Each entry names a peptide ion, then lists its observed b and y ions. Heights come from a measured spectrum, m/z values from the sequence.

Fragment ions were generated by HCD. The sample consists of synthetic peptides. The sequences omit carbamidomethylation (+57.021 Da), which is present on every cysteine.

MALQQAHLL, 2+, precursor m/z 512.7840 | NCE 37
132.10,13.00 (y1)
203.08,100.00 (b2)
245.19,11.00 (y2)
316.17,15.00 (b3)
382.24,56.98 (y3)
453.28,21.00 (y4)
581.34,18.01 (y5)
709.40,22.00 (y6)
822.48,18.99 (y7)
893.52,17.00 (y8)

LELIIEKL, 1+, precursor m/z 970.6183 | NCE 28
243.13,31.01 (b2)
260.20,17.00 (y2)
356.22,98.00 (b3)
389.24,18.99 (y3)
469.30,100.00 (b4)
502.32,35.01 (y4)
582.39,27.00 (b5)
615.41,11.00 (y5)
711.43,22.00 (b6)
728.49,12.00 (y6)
857.53,7.00 (y7)

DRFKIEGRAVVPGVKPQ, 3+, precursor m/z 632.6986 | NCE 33
147.08,29.00 (y1)
244.13,98.00 (y2)
272.14,3.00 (b2)
372.22,5.00 (y3)
501.78,3.00 (b8²⁺)
554.34,4.00 (y11²⁺)
586.83,1.00 (b10²⁺)
625.37,2.00 (y6)
636.36,6.00 (b11²⁺)
713.40,13.00 (b13²⁺)
762.94,25.00 (b14²⁺)
789.43,5.00 (b6)
812.98,2.00 (y15²⁺)
826.98,100.00 (b15²⁺)

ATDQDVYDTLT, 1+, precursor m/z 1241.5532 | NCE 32
173.09,18.01 (b2)
233.15,3.00 (y2)
288.12,16.00 (b3)
416.18,23.00 (b4)
531.20,100.00 (b5)
630.27,54.98 (b6)
793.34,12.00 (b7)
908.36,6.00 (b8)
1009.41,6.00 (b9)

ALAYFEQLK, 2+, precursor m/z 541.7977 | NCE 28
147.11,3.00 (y1)
185.13,58.98 (b2)
256.17,22.00 (b3)
260.20,2.00 (y2)
388.26,4.00 (y3)
414.22,4.00 (y6²⁺)
419.23,2.00 (b4)
449.74,2.00 (y7²⁺)
506.28,3.00 (y8²⁺)
517.30,10.00 (y4)
664.37,39.99 (y5)
827.43,47.00 (y6)
898.47,100.00 (y7)
1011.55,1.00 (y8)

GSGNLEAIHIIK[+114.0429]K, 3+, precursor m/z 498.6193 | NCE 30
145.06,38.99 (b2)
147.11,18.01 (y1)
316.13,8.00 (b4)
376.74,39.99 (y5²⁺)
389.25,25.00 (y2)
429.21,3.00 (b5)
433.28,17.00 (y6²⁺)
468.80,52.00 (y7²⁺)
502.33,32.01 (y3)
533.32,87.01 (y8²⁺)
589.87,70.02 (y9²⁺)
615.42,37.99 (y4)
646.89,30.00 (y10²⁺)
675.40,100.00 (y11²⁺)
752.48,46.00 (y5)
865.56,12.00 (y6)
936.60,15.00 (y7)
1065.64,8.00 (y8)

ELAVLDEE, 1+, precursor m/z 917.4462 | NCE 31
148.06,2.00 (y1)
243.13,41.99 (b2)
277.10,8.00 (y2)
314.17,100.00 (b3)
392.13,10.00 (y3)
413.24,37.01 (b4)
505.21,11.00 (y4)
526.32,4.00 (b5)
604.28,6.00 (y5)

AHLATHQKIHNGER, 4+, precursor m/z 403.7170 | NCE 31
175.12,37.01 (y1)
209.10,100.00 (b2)
306.65,30.00 (y5²⁺)
322.19,18.01 (b3)
361.18,48.00 (y3)
363.19,12.00 (y6²⁺)
373.53,35.01 (y9³⁺)
393.22,7.00 (b4)
407.21,24.00 (y10³⁺)
427.24,12.00 (y7²⁺)
430.89,34.01 (y11³⁺)
468.59,52.00 (y12³⁺)
475.23,81.98 (y4)
491.26,21.00 (y8²⁺)
514.27,15.00 (y13³⁺)
559.79,25.00 (y9²⁺)
610.32,28.00 (y10²⁺)
612.28,50.98 (y5)
645.84,16.00 (y11²⁺)
702.38,8.00 (y12²⁺)
725.37,24.00 (y6)
853.46,10.00 (y7)
981.52,11.00 (y8)

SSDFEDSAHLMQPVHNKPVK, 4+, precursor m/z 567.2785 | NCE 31
147.11,60.89 (y1)
175.07,100.00 (b2)
246.18,4.35 (y2)
290.10,39.14 (b3)
343.23,45.65 (y3)
361.72,23.91 (y6²⁺)
459.78,34.79 (y8²⁺)
471.33,14.14 (y4)
476.60,14.14 (y12³⁺)
523.81,4.35 (y9²⁺)
529.29,16.31 (y14³⁺)
567.63,47.83 (y15³⁺)
585.37,26.10 (y5)
589.33,11.96 (y10²⁺)
610.65,40.21 (y16³⁺)
645.87,29.35 (y11²⁺)
659.67,64.11 (y17³⁺)
698.01,69.58 (y18³⁺)
714.40,39.14 (y12²⁺)
722.43,65.23 (y6)
727.02,10.87 (y19³⁺)
749.92,15.22 (y13²⁺)
793.44,27.17 (y14²⁺)
821.50,4.35 (y7)
850.95,57.62 (y15²⁺)
915.47,68.46 (y16²⁺)
918.55,61.96 (y8)
989.00,6.52 (y17²⁺)
1290.74,4.35 (y11)

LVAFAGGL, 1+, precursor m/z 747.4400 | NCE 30
132.10,2.00 (y1)
189.12,7.00 (y2)
213.16,23.00 (b2)
246.14,20.00 (y3)
284.20,77.98 (b3)
317.18,38.99 (y4)
431.27,71.00 (b4)
464.25,95.02 (y5)
502.30,100.00 (b5)
535.29,87.99 (y6)
559.32,49.00 (b6)
616.35,50.00 (b7)
634.36,8.00 (y7)

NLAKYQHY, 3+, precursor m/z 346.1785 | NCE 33
182.08,34.01 (y1)
319.14,100.00 (y2)
369.68,27.00 (y5²⁺)
405.20,33.01 (y6²⁺)
447.20,15.00 (y3)
610.26,58.98 (y4)
738.36,11.00 (y5)
809.39,3.00 (y6)

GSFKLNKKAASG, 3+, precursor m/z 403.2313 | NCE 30
145.06,56.98 (b2)
163.07,56.98 (y2)
234.11,5.00 (y3)
281.17,3.00 (y6²⁺)
292.13,6.00 (b3)
338.19,5.00 (y7²⁺)
394.73,11.00 (y8²⁺)
420.22,5.00 (b4)
433.24,37.01 (y5)
452.27,12.00 (b8²⁺)
458.78,75.98 (y9²⁺)
487.79,14.00 (b9²⁺)
523.31,77.00 (b10²⁺)
532.32,97.02 (y10²⁺)
533.31,30.00 (b5)
561.34,100.00 (y6)
566.83,12.00 (b11²⁺)
575.83,9.00 (y11²⁺)
647.35,5.00 (b6)
675.38,30.00 (y7)
788.46,41.99 (y8)
916.56,4.00 (y9)

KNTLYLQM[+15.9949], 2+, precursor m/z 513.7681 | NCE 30
166.05,100.00 (y1)
243.15,10.39 (b2)
294.11,35.07 (y2)
344.19,6.49 (b3)
407.20,23.38 (y3)
457.28,19.48 (b4)
570.26,10.39 (y4)
620.34,51.93 (b5)
683.34,5.20 (y5)
733.42,35.07 (b6)
861.48,25.97 (b7)